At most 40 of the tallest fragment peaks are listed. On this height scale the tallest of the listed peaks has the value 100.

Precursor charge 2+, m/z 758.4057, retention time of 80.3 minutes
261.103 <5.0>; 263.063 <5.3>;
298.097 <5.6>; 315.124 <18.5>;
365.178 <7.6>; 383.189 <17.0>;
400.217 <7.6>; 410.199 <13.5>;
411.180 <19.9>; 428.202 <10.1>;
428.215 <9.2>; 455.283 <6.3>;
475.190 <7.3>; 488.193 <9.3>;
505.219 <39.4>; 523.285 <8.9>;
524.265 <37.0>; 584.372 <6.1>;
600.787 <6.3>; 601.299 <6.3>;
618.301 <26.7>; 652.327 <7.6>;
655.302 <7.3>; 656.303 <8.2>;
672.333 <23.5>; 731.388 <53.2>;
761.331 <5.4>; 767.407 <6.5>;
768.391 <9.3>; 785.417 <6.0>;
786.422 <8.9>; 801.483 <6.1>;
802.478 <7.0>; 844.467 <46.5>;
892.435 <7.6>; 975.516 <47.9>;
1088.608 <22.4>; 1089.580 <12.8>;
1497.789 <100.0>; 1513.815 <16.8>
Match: QADIIMILINDEK
Confidence: 99%
Not ruled out: none
PTMs: none
Molecular formula: C66H114N16O22S
Monoisotopic mass: 1514.8014 Da
Error: -3.0 ppm
Intensity explained: 62%
Backbone bonds with an ion: 7 of 12
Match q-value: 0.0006
Observed mass: 1514.797 Da
Fragment annotation: 505.219: y4, 618.301: y5, 731.388: y6, 844.467: y7, 975.516: y8, 1088.608: y9, 315.124: b3, 428.215: b4, 672.333: b6, 785.417: b7, 488.193: y4-NH3, 298.097: b3-NH3, 410.199: b4-H2O, 411.180: b4-NH3, 523.285: b5-H2O, 524.265: b5-NH3, 655.302: b6-NH3, 767.407: b7-H2O, 768.391: b7-NH3, 400.217: a4

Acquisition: Digestion: trypsin.